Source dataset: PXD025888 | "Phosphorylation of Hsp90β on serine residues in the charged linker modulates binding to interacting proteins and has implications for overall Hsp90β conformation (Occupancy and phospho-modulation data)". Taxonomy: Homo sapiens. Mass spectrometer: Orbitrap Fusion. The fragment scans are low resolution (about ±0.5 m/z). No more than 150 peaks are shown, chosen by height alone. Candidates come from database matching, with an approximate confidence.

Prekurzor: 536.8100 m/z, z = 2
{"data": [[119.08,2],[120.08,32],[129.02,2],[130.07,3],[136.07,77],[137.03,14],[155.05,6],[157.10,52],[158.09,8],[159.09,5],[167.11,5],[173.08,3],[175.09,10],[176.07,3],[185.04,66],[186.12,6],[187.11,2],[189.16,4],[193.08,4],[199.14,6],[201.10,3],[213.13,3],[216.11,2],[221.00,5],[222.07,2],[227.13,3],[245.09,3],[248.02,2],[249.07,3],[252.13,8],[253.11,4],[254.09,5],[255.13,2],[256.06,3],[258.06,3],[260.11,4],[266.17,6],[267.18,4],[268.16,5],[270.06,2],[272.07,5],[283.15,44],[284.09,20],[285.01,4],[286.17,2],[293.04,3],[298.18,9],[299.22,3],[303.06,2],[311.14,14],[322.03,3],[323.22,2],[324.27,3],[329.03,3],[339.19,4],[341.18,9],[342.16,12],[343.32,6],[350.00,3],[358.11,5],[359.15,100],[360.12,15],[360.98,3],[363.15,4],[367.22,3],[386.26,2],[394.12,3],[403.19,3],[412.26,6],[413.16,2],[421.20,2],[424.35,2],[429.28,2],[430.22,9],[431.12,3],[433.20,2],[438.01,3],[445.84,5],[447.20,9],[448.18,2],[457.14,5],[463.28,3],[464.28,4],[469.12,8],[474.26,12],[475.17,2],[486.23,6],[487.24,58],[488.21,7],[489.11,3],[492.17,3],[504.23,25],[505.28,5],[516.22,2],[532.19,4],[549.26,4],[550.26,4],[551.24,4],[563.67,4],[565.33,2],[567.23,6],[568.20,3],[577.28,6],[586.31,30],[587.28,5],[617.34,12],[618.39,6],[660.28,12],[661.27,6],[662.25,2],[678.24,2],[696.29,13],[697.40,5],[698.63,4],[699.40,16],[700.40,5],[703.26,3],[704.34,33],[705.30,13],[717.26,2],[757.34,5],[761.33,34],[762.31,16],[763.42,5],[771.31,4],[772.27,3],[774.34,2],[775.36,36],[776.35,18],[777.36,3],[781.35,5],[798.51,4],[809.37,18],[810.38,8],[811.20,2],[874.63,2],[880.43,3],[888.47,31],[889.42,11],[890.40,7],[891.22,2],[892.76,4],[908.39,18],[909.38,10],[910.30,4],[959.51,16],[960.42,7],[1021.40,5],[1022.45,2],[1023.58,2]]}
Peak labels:
  136.07 immonium Y
  155.05 y(1)
  157.10 a(2)
  167.11 b(2)-H2O
  185.04 b(2)
  266.17 y(2)-H2O
  284.09 y(2)
  298.18 b(3)
  341.18 a(4)
  429.28 y(3)-H2O
  430.22 y(3)-NH3
  431.12 y(3)-NH3 M+1
  447.20 y(3)
  448.18 y(3) M+1
  486.23 y(4)-H2O
  487.24 y(4)-NH3
  488.21 y(4)-NH3 M+1
  504.23 y(4)
  505.28 y(4) M+1
  617.34 y(5)
  618.39 y(5) M+1
  704.34 y(6)
  705.30 y(6) M+1
  757.34 y(7)-H2O
  775.36 y(7)
  776.35 y(7) M+1
  888.47 y(8)
  889.42 y(8) M+1
  959.51 y(9)
  960.42 y(9) M+1
Potential peptides:
1. LALASLGYEK[Label:13C(6)15N(2)] (prob. 0.99)
Chemical formula: C43[13C]6H81N9[15N]2O15; Calculated mass: 1071.6056 Da; Share of listed intensity explained: 41%; Source protein: Programmed cell death 6-interacting protein (PDCD6IP, Q8WUM4); Neutral mass: 1071.605 Da; Order not shown by the fragments: none